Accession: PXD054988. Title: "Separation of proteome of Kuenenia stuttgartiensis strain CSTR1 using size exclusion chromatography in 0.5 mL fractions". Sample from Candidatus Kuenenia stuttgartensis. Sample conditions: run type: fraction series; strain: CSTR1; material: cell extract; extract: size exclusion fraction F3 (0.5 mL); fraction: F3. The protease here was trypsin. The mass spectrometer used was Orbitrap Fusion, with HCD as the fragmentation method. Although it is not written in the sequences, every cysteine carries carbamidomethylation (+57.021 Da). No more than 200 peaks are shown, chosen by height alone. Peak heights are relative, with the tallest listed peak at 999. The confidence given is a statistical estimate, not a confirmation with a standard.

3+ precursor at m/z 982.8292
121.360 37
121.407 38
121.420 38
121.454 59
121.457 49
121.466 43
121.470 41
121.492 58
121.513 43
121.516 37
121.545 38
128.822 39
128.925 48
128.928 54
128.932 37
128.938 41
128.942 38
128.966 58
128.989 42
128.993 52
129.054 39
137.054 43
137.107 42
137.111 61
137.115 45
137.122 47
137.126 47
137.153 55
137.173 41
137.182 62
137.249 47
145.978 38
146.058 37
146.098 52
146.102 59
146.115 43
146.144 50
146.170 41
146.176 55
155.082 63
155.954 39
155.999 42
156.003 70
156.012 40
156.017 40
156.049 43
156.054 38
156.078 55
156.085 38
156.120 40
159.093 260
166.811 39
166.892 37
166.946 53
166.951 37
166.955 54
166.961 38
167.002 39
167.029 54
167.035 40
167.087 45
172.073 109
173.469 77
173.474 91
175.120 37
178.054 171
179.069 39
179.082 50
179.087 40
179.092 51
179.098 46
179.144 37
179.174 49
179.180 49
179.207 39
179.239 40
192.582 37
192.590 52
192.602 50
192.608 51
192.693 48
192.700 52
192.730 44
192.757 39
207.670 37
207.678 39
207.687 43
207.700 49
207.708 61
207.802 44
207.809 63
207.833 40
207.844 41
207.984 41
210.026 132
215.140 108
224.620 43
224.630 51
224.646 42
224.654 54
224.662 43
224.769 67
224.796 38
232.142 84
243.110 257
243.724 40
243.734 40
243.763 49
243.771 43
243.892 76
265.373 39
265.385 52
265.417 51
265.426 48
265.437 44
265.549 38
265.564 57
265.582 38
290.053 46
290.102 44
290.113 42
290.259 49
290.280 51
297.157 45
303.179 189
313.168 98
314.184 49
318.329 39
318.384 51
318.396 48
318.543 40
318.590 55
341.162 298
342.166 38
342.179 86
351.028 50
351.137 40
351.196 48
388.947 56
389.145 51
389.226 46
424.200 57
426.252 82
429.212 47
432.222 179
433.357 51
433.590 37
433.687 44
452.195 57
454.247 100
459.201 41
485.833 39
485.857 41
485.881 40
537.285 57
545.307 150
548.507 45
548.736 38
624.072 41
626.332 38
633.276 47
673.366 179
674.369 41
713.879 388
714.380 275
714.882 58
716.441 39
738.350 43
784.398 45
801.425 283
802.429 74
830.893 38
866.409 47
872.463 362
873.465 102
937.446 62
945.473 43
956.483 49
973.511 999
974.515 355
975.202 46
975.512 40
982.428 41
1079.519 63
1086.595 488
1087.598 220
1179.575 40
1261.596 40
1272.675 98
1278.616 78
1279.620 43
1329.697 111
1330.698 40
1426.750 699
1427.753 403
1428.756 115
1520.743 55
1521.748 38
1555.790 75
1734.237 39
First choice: GNAVSFGEFGLQALEPGWITAQQIEAGR (confident, 99%)
PTMs: none | Molecular formula: C132H200N36O41 | Calculated monoisotopic mass: 2945.4672 Da | Precursor error: -0.5 ppm | Cleavages seen: 20 of 27
Fragment ions:
175.12 y1 +R
232.14 y2 +G
303.18 y3 +A
432.22 y4 +E
545.31 y5 +I
673.37 y6 +Q
801.43 y7 +Q
872.46 y8 +A
973.51 y9 +T
1086.60 y10 +I
1272.68 y11 +W
1329.70 y12 +G
1426.75 y13 +P
713.88 y13²⁺
1555.79 y14 +E
172.07 b2 +GN
243.11 b3 +A
342.18 b4 +V
429.21 b5 +S
1079.52 b11
1278.62 b13 +QA
1520.74 b15 +LE
784.40 y7-NH3
956.48 y9-NH3
1261.60 b13-NH3
314.18 a4
155.08 int. PG
215.14 int. IT
341.16 int. PGW
454.25 int. PGWI
626.33 int. PGWITA
159.09 imm(W)
342.17 int. PGW M+1
674.37 y6 M+1
714.38 y13²⁺ M+1
714.88 y13²⁺ M+2
802.43 y7 M+1
873.47 y8 M+1
974.52 y9 M+1
975.51 y9 M+2
1087.60 y10 M+1
1279.62 b13 M+1
1330.70 y12 M+1
1427.75 y13 M+1
1428.76 y13 M+2
1521.75 b15 M+1